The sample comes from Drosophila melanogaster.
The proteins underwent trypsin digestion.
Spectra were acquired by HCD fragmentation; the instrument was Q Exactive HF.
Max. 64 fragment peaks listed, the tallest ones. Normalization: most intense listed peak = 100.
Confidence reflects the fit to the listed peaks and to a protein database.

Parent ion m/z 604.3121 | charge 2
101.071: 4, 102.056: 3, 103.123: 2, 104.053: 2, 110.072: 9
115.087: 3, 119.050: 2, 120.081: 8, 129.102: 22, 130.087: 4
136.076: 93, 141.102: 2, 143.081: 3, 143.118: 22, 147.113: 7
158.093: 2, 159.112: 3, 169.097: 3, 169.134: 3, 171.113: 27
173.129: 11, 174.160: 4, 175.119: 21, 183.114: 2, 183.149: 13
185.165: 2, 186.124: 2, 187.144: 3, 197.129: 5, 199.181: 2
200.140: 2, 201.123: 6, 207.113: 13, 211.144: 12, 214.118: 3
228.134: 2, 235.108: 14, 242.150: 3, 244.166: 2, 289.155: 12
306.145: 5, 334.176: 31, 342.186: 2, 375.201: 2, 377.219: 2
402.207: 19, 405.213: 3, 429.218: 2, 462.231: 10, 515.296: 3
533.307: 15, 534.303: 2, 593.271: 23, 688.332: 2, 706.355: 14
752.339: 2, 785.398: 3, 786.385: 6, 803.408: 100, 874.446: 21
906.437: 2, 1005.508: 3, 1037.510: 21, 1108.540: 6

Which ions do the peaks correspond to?
175.119	y1
375.201	y3
462.231	y4
593.271	y5
706.355	y6
803.408	y7
402.207	y7^2+
874.446	y8
1037.510	y9
1108.540	y10
171.113	b2
334.176	b3
405.213	b4
158.093	y1-NH3
785.398	y7-H2O
786.385	y7-NH3
143.118	a2
377.219	a4
141.102	int(AP-CO)
169.097	int(AP)
183.149	int(PL-CO)
207.113	int(AY-CO)
211.144	int(PL)
235.108	int(AY)
306.145	int(AYA)
342.186	int(PLM)
429.218	int(PLMS)
102.056	immonium E
104.053	immonium M
136.076	immonium Y

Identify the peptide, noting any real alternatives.
  VAYAPLMSAER (confidence 0.99)

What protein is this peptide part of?
Tubulin alpha-4 chain (alphaTub67C, P06606), residues 281 to 291.

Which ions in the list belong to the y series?
y1, y3, y4, y5, y6, y7, y8, y9 and y10.

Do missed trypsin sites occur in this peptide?
Missed cleavages: none.

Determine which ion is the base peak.
m/z 803.408 = y7; the last 7 residues (PLMSAER), charge 1+.